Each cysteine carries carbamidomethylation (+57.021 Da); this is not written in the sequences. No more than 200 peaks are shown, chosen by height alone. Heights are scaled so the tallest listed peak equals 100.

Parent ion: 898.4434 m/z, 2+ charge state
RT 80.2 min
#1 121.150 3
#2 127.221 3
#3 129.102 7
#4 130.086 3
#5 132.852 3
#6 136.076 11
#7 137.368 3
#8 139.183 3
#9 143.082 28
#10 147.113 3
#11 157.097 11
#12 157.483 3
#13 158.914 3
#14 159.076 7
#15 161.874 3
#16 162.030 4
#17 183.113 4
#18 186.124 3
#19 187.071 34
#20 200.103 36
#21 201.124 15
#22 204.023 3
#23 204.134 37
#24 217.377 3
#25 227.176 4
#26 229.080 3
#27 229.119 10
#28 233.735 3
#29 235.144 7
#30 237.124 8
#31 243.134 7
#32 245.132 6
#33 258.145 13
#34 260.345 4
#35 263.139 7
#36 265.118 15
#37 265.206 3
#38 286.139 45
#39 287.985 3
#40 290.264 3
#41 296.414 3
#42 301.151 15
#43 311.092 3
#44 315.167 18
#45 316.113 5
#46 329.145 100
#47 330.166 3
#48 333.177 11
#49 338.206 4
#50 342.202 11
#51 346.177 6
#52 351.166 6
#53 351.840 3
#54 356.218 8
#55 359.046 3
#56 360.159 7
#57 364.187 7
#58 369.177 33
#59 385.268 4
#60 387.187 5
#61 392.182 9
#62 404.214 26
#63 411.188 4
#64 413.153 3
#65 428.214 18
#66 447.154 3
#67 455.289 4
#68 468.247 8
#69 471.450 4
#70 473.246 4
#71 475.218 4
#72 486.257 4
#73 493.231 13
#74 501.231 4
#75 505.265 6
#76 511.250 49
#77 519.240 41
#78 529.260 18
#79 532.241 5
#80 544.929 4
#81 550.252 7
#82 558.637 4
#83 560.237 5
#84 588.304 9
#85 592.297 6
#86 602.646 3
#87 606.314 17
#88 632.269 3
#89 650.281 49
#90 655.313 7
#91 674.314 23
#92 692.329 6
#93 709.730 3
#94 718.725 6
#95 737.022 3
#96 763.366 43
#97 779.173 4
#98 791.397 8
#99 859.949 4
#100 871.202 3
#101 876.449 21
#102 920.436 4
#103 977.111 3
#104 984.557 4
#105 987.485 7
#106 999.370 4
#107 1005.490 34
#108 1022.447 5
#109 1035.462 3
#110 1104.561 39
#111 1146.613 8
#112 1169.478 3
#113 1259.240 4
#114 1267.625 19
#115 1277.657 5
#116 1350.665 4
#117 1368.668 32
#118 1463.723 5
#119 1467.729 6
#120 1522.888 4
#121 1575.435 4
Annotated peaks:
- y1 +K, 147.113
- y2 +G, 204.134
- y3 +E, 333.177
- y4 +A, 404.214
- y5 +D, 519.240
- y6 +M, 650.281
- y7 +L, 763.366
- y8 +L, 876.449
- y9 +E, 1005.490
- y10 +V, 1104.561
- y11 +Y, 1267.625
- y12 +T, 1368.668
- y13 +V, 1467.729
- b1 +[+43.0058]-V, 143.082
- b2 +G, 200.103
- b3 +E, 329.145
- b4 +V, 428.214
- b5 +T, 529.260
- b6 +Y, 692.329
- b7 +V, 791.397
- b8 +E, 920.436
- b10 +LL, 1146.613
- y1-18, 129.102
- y1-17, 130.086
- y2-18, 186.124
- y3-18, 315.167
- y4-17, 387.187
- y5-18, 501.231
- y6-18, 632.269
- y9-18, 987.485
- y12-18, 1350.665
- b5-18, 511.250
- b6-18, 674.314
- a3, 301.151
- GE-28 internal, 159.076
- VT-18 internal, 183.113
- GE internal, 187.071
- VT internal, 201.124
- LL internal, 227.176
- EV internal, 229.119
- YV-28 internal, 235.144
- TY-28 internal, 237.124
- EL internal, 243.134
- LM internal, 245.132
- YV internal, 263.139
- TY internal, 265.118
- GEV internal, 286.139
- DAE internal, 316.113
- EVT internal, 330.166
- ELL-18 internal, 338.206
- VEL internal, 342.202
- VTY-18 internal, 346.177
- ELL internal, 356.218
- LMD internal, 360.159
- VTY internal, 364.187
- YVE internal, 392.182
- MDAE internal, 447.154
- VELL internal, 455.289
- LLMD internal, 473.246
- EVTY internal, 493.231
- YVEL internal, 505.265
- imm Y, 136.076
Peptide call: [+43.0058]-VGEVTYVELLMDAEGK
P(correct): 0.99
Calculated monoisotopic mass: 1794.8710 Da
Taxon: Homo sapiens

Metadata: Sample from Homo sapiens. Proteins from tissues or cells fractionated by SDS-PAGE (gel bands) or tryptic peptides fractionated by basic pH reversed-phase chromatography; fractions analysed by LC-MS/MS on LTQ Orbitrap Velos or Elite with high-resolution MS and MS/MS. The digest was prepared with trypsin. Fragmentation: HCD.